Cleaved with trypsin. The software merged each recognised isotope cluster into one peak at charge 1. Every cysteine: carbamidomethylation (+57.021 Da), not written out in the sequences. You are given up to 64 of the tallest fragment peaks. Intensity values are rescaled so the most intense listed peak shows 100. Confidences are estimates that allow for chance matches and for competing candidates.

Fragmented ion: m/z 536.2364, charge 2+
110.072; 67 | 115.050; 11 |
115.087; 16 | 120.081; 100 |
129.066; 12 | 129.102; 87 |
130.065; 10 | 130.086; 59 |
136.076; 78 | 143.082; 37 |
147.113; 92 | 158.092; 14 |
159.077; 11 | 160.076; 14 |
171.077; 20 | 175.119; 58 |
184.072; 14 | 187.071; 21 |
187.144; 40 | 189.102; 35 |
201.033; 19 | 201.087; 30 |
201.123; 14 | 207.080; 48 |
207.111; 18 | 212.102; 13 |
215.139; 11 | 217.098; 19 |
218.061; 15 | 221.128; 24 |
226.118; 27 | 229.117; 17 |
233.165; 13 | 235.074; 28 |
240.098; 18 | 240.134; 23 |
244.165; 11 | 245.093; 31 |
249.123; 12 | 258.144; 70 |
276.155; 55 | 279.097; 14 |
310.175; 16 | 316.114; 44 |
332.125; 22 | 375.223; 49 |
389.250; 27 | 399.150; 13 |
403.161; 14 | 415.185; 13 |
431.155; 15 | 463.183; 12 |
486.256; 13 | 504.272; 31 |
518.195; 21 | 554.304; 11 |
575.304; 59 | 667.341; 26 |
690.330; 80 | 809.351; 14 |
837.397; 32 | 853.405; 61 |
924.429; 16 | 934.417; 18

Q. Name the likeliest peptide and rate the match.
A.
#1 M[Oxidation]SFDAEVEK | confident

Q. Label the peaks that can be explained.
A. 120.081 -> immonium F, 129.102 -> y1-H2O, 130.086 -> y1-NH3, 147.113 -> y1, 171.077 -> b2-CH4SO, 207.080 -> a2, 235.074 -> b2, 258.144 -> y2-H2O, 276.155 -> y2, 316.114 -> DAE internal, 375.223 -> y3, 415.185 -> DAEV internal, 463.183 -> FDAE internal, 486.256 -> y4-H2O, 575.304 -> y5, 690.330 -> y6, 837.397 -> y7, 924.429 -> y8

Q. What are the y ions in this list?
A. y1, y2, y3, y5, y6, y7 and y8.

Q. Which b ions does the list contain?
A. b2.

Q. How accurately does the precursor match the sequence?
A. Taking 536.2368 as the calculated m/z, the error equals -0.7 ppm.

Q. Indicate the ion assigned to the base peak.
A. m/z 120.081 is immonium F: the immonium ion of phenylalanine.